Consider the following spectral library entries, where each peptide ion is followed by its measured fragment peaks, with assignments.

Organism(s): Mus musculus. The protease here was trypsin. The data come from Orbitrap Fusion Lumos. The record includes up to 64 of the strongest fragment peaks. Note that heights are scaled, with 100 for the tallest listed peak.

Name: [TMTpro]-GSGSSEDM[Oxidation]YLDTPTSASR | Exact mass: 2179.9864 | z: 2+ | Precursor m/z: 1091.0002
Ion m/z & Rel. Int. & assignment \\
149.198 & 3 &  \\
149.209 & 3 &  \\
158.092 & 3 & y1-NH3 \\
175.118 & 7 & y1 \\
200.831 & 3 &  \\
230.170 & 9 &  \\
245.124 & 3 & y2-NH3 \\
262.150 & 3 & y2 \\
305.213 & 5 & intact tag \\
309.746 & 3 &  \\
333.185 & 4 & y3 \\
349.071 & 3 &  \\
362.235 & 10 & b1 \\
403.192 & 4 & y4-NH3 \\
420.219 & 4 & y4 \\
421.271 & 4 & a2 \\
449.267 & 7 & b2 \\
461.236 & 3 &  \\
490.844 & 3 &  \\
541.740 & 3 &  \\
558.286 & 4 &  \\
565.320 & 3 & a4 \\
593.319 & 5 & b4 \\
601.292 & 4 & y6-NH3 \\
611.027 & 3 &  \\
618.319 & 26 & y6 \\
675.339 & 24 &  \\
680.345 & 3 & b5 \\
701.356 & 7 & y7-H2O \\
719.367 & 100 & y7 \\
781.396 & 4 & a6 \\
809.395 & 5 & b6 \\
834.394 & 10 & y8 \\
888.403 & 17 &  \\
896.426 & 6 & a7 \\
917.113 & 4 &  \\
924.420 & 28 & b7 \\
947.475 & 7 & y9 \\
1007.453 & 4 & b8-CH4SO \\
1071.456 & 5 & b8 \\
1083.487 & 4 &  \\
1108.528 & 6 &  \\
1110.536 & 6 & y10 \\
1116.513 & 11 &  \\
1149.554 & 3 &  \\
1170.518 & 6 & b9-CH4SO \\
1193.574 & 30 & y11-CH4SO \\
1257.573 & 5 & y11 \\
1283.598 & 6 & b10-CH4SO \\
1308.601 & 5 & y12-CH4SO \\
1398.628 & 17 & b11-CH4SO \\
1462.632 & 5 & b11 \\
1499.675 & 4 & b12-CH4SO \\
1524.675 & 4 & y14-CH4SO \\
1887.833 & 4 &  \\
1939.826 & 3 &  \\
1943.867 & 5 &  \\
1955.840 & 6 &  \\
1960.871 & 14 &  \\
1991.828 & 3 &  \\
2046.915 & 7 &  \\
2072.959 & 4 &  \\
2098.984 & 10 &  \\
2116.990 & 89 &  \\
Probability: 99%

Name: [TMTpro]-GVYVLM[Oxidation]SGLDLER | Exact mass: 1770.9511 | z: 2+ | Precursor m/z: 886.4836
Ion m/z & Rel. Int. & assignment \\
116.070 & 2 &  \\
158.092 & 3 & y1-NH3 \\
175.119 & 32 & y1 \\
229.118 & 2 & int(LD) \\
230.170 & 9 &  \\
232.176 & 2 &  \\
243.134 & 2 & int(LE) \\
263.139 & 2 & int(VY) \\
269.124 & 3 &  \\
304.161 & 3 & y2 \\
305.214 & 6 & intact tag \\
334.241 & 2 & a1 \\
358.171 & 4 &  \\
373.171 & 3 & int(SGLD) \\
382.208 & 3 &  \\
400.219 & 4 & y3-NH3 \\
417.245 & 65 & y3 \\
433.309 & 16 & a2 \\
451.319 & 2 &  \\
461.304 & 23 & b2 \\
515.245 & 4 & y4-NH3 \\
532.271 & 4 & y4 \\
569.293 & 2 &  \\
596.371 & 11 & a3 \\
624.366 & 28 & b3 \\
645.355 & 2 & y5 \\
695.440 & 16 & a4 \\
702.377 & 14 & y6 \\
723.435 & 35 & b4 \\
723.464 & 19 &  \\
771.397 & 2 & y7-H2O \\
789.409 & 15 & y7 \\
797.378 & 9 &  \\
808.523 & 5 & a5 \\
836.518 & 17 & b5 \\
844.403 & 2 &  \\
872.444 & 10 & y8-CH4SO \\
900.439 & 3 &  \\
915.453 & 2 &  \\
919.556 & 7 & b6-CH4SO \\
983.553 & 3 & b6 \\
985.527 & 14 & y9-CH4SO \\
1006.581 & 2 & b7-CH4SO \\
1049.525 & 3 & y9 \\
1084.596 & 9 & y10-CH4SO \\
1247.660 & 15 & y11-CH4SO \\
1291.714 & 8 & b10-CH4SO \\
1346.727 & 6 & y12-CH4SO \\
1355.715 & 3 & b10 \\
1403.745 & 6 &  \\
1460.770 & 2 &  \\
1475.783 & 3 &  \\
1477.758 & 4 &  \\
1478.784 & 8 &  \\
1529.802 & 6 &  \\
1546.818 & 23 &  \\
1547.820 & 63 &  \\
1575.811 & 2 &  \\
1593.806 & 2 &  \\
1610.816 & 2 &  \\
1611.818 & 8 &  \\
1637.878 & 11 &  \\
1663.932 & 2 &  \\
1707.957 & 100 &  \\
Probability: 99%

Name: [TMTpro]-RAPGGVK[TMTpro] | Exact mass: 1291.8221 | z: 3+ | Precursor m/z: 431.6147
Ion m/z & Rel. Int. & assignment \\
110.071 & 58 &  \\
112.087 & 9 & imm R-NH3 \\
136.079 & 7 &  \\
175.119 & 25 &  \\
212.103 & 8 & int(PGG) \\
222.156 & 9 &  \\
230.170 & 31 &  \\
252.682 & 10 &  \\
254.124 & 28 &  \\
305.214 & 37 & intact tag \\
335.202 & 7 & b4-NH3^2 \\
376.251 & 14 &  \\
388.286 & 12 &  \\
390.303 & 7 &  \\
407.764 & 22 &  \\
418.297 & 17 &  \\
444.288 & 26 &  \\
451.318 & 96 & y1 \\
461.312 & 12 & b1 \\
470.244 & 14 &  \\
487.322 & 12 &  \\
490.292 & 17 &  \\
494.813 & 13 &  \\
504.355 & 8 & a2 \\
505.329 & 35 &  \\
515.324 & 70 & b2-NH3 \\
550.386 & 10 & y2 \\
577.324 & 15 &  \\
579.376 & 14 &  \\
581.852 & 7 &  \\
606.362 & 8 &  \\
607.407 & 15 & y3 \\
614.388 & 15 &  \\
664.429 & 23 & y4 \\
705.404 & 11 &  \\
706.364 & 20 &  \\
726.419 & 31 & b5-NH3 \\
761.479 & 31 & y5 \\
814.517 & 18 & a6 \\
825.487 & 9 & b6-NH3 \\
832.514 & 9 & y6 \\
842.514 & 9 & b6 \\
860.524 & 43 &  \\
900.515 & 8 &  \\
907.534 & 12 &  \\
953.523 & 11 &  \\
959.553 & 8 &  \\
963.554 & 11 &  \\
965.563 & 15 &  \\
970.550 & 48 &  \\
972.548 & 71 &  \\
976.571 & 31 &  \\
978.570 & 53 &  \\
980.577 & 52 &  \\
982.588 & 100 &  \\
988.614 & 15 &  \\
999.548 & 15 &  \\
1001.549 & 17 &  \\
1008.569 & 16 &  \\
1010.581 & 20 &  \\
1060.655 & 13 &  \\
1063.663 & 35 &  \\
1114.662 & 13 &  \\
1131.690 & 63 &  \\
Probability: 99%

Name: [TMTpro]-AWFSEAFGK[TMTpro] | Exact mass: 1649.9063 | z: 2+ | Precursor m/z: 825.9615
Ion m/z & Rel. Int. & assignment \\
170.105 & 9 &  \\
175.118 & 8 &  \\
197.128 & 6 &  \\
230.170 & 46 &  \\
232.177 & 14 &  \\
305.215 & 35 & intact tag \\
319.194 & 9 &  \\
348.257 & 28 & a1 \\
349.201 & 7 &  \\
363.199 & 14 &  \\
376.252 & 100 & b1 \\
388.289 & 16 &  \\
398.736 & 8 &  \\
420.242 & 23 &  \\
433.235 & 7 &  \\
451.321 & 33 & y1 \\
483.771 & 17 &  \\
508.342 & 68 & y2 \\
534.337 & 16 & a2 \\
557.301 & 17 &  \\
562.331 & 42 & b2 \\
581.832 & 7 &  \\
600.319 & 6 &  \\
615.830 & 8 &  \\
655.411 & 34 & y3 \\
671.406 & 22 &  \\
681.407 & 15 & a3 \\
696.370 & 9 &  \\
709.400 & 24 & b3 \\
725.390 & 6 &  \\
726.448 & 36 & y4 \\
780.409 & 24 &  \\
784.490 & 15 &  \\
793.457 & 15 &  \\
796.434 & 17 & b4 \\
844.405 & 13 &  \\
855.492 & 11 & y5 \\
883.557 & 7 &  \\
887.463 & 6 &  \\
895.497 & 29 &  \\
897.481 & 8 & a5 \\
904.490 & 40 &  \\
907.466 & 9 & b5-H2O \\
925.474 & 39 & b5 \\
942.523 & 28 & y6 \\
966.536 & 9 &  \\
968.522 & 7 & a6 \\
996.513 & 35 & b6 \\
1049.572 & 25 &  \\
1067.582 & 8 &  \\
1089.594 & 21 & y7 \\
1115.578 & 12 &  \\
1143.580 & 22 & b7 \\
1200.605 & 7 & b8 \\
1245.686 & 9 &  \\
1275.673 & 20 & y8 \\
1346.701 & 9 &  \\
1359.710 & 24 &  \\
1408.757 & 10 &  \\
1412.709 & 6 &  \\
1472.781 & 11 &  \\
1489.778 & 14 &  \\
1490.780 & 31 &  \\
1571.851 & 9 &  \\
Probability: 99%

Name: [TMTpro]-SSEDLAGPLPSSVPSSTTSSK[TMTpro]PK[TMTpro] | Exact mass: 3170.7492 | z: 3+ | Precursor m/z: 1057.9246
Ion m/z & Rel. Int. & assignment \\
157.097 & 6 & int(PS-CO) \\
183.149 & 12 & int(PL-CO) \\
185.091 & 10 & int(PS) \\
211.143 & 4 & int(PL) \\
230.169 & 15 &  \\
233.179 & 6 &  \\
236.102 & 8 &  \\
240.171 & 6 &  \\
244.128 & 4 &  \\
254.113 & 22 & int(PSS-H2O) \\
272.123 & 6 & int(PSS) \\
305.213 & 15 & intact tag \\
343.196 & 4 &  \\
353.181 & 10 &  \\
371.191 & 6 & int(PSSV) \\
388.287 & 8 &  \\
392.245 & 4 & b1 \\
418.719 & 7 &  \\
451.319 & 11 & y1 \\
454.237 & 8 &  \\
479.277 & 4 & b2 \\
503.844 & 4 &  \\
534.357 & 4 & y4^2 \\
548.372 & 72 & y2 \\
608.320 & 6 & b3 \\
625.346 & 4 &  \\
628.891 & 4 &  \\
640.366 & 5 &  \\
722.439 & 6 & y8^2 \\
723.347 & 63 & b4 \\
808.439 & 4 & a5 \\
836.431 & 36 & b5 \\
842.509 & 4 &  \\
879.466 & 4 &  \\
889.453 & 9 & b6-H2O \\
907.467 & 66 & b6 \\
946.473 & 5 & b7-H2O \\
964.488 & 100 & b7 \\
980.668 & 5 & y3 \\
994.412 & 5 &  \\
1061.543 & 20 & b8 \\
1067.698 & 9 & y4 \\
1080.581 & 19 &  \\
1133.650 & 8 &  \\
1146.626 & 13 & a9 \\
1154.740 & 14 & y5 \\
1156.617 & 4 & b9-H2O \\
1174.625 & 58 & b9 \\
1255.784 & 9 & y6 \\
1356.837 & 7 & y7 \\
1451.769 & 4 &  \\
1467.811 & 9 &  \\
1469.806 & 4 &  \\
1472.825 & 11 &  \\
1497.817 & 4 &  \\
1527.816 & 4 &  \\
1531.893 & 6 &  \\
1544.812 & 10 & b13 \\
1609.944 & 4 & y10-H2O \\
1627.948 & 87 & y10 \\
1727.014 & 5 & y11 \\
1845.040 & 4 &  \\
1998.133 & 11 & y14 \\
3012.576 & 6 &  \\
Probability: 99%

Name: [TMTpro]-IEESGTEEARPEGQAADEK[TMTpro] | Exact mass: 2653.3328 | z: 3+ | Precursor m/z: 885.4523
Ion m/z & Rel. Int. & assignment \\
230.170 & 40 &  \\
232.177 & 12 &  \\
305.214 & 45 & intact tag \\
388.288 & 11 &  \\
390.304 & 30 & a1 \\
392.247 & 9 &  \\
418.299 & 50 & b1 \\
451.320 & 32 & y1 \\
520.306 & 9 &  \\
547.341 & 24 & b2 \\
562.351 & 6 & y2-H2O \\
580.363 & 54 & y2 \\
676.385 & 23 & b3 \\
695.389 & 19 & y3 \\
703.859 & 16 & b10^2 \\
704.392 & 7 &  \\
735.422 & 5 & a4 \\
763.415 & 14 & b4 \\
766.426 & 10 & y4 \\
796.418 & 9 &  \\
820.439 & 7 & b5 \\
837.464 & 11 & y5 \\
879.784 & 10 & prec-NH3^3 \\
896.423 & 7 &  \\
903.474 & 6 & b6-H2O \\
909.448 & 5 & b14^2 \\
921.487 & 8 & b6 \\
1022.543 & 21 & y7 \\
1043.475 & 9 &  \\
1050.525 & 10 & b7 \\
1088.508 & 7 &  \\
1151.578 & 5 & y8 \\
1179.569 & 18 & b8 \\
1203.078 & 5 &  \\
1204.576 & 7 &  \\
1247.105 & 31 &  \\
1262.601 & 5 &  \\
1267.634 & 6 &  \\
1314.636 & 5 &  \\
1319.652 & 7 &  \\
1389.677 & 6 & b10-NH3 \\
1399.609 & 5 &  \\
1472.664 & 7 &  \\
1475.780 & 24 & y11 \\
1529.652 & 6 &  \\
1604.822 & 16 & y12 \\
1632.810 & 15 & b12 \\
1640.699 & 5 &  \\
1657.694 & 9 &  \\
1823.838 & 5 &  \\
1913.855 & 6 &  \\
1914.858 & 13 &  \\
1917.860 & 12 &  \\
1978.967 & 19 & y16 \\
2074.984 & 38 & b17 \\
2108.005 & 9 & y17 \\
2204.024 & 10 & b18 \\
2222.039 & 9 &  \\
2237.047 & 25 & y18 \\
2350.129 & 11 &  \\
2423.174 & 10 &  \\
2465.203 & 5 &  \\
2476.191 & 20 &  \\
2494.208 & 100 &  \\
Probability: 99%